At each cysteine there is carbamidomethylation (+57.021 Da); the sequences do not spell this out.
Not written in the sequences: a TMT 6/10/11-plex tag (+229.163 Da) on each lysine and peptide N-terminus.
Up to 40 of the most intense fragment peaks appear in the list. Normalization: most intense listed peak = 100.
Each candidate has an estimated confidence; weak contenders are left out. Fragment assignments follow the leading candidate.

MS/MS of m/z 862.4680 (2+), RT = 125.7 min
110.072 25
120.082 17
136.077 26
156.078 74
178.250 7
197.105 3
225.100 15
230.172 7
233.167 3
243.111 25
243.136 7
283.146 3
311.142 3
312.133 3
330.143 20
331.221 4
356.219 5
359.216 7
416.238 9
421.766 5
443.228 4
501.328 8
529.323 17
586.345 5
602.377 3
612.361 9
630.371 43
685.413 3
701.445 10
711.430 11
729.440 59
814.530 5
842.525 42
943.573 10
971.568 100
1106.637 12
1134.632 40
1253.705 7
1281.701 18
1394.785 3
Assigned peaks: 156.078 [y1 +H]; 243.111 [y2 +S]; 330.143 [y3 +S]; 443.228 [y4 +I]; 359.216 [b1 +E]; 416.238 [b2 +G]; 529.323 [b3 +L]; 630.371 [b4 +T]; 729.440 [b5 +V]; 842.525 [b6 +L]; 971.568 [b7 +E]; 1134.632 [b8 +Y]; 1281.701 [b9 +F]; 1394.785 [b10 +I]; 225.100 [y2-H2O]; 312.133 [y3-H2O]; 612.361 [b4-H2O]; 711.430 [b5-H2O]; 331.221 [a1]; 501.328 [a3]; 602.377 [a4]; 701.445 [a5]; 814.530 [a6]; 943.573 [a7]; 1106.637 [a8]; 1253.705 [a9]; 243.136 [internal LE]; 283.146 [internal YF-CO]; 311.142 [internal YF]; 110.072 [imm H]; 120.082 [imm F]; 136.077 [imm Y]; 230.172 [tag ion]
Candidate: EGLTVLEYFISSH
Reliability: 0.99
Error: +10.6 ppm
Explained intensity: 95%
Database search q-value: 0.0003
Organism: Desulfitobacterium hafniense
Measured neutral mass: 1722.921 Da

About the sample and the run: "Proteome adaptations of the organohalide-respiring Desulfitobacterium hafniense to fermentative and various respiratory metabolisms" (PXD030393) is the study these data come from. Biological source: Desulfitobacterium hafniense DCB-2. Conditions of this sample: strain: DCB-2; material: cells; extract: OFF-Gel peptide fraction; fraction: 02. Proteins were subjected to digestion with trypsin. Spectra from Orbitrap Fusion Lumos, fragmentation method HCD.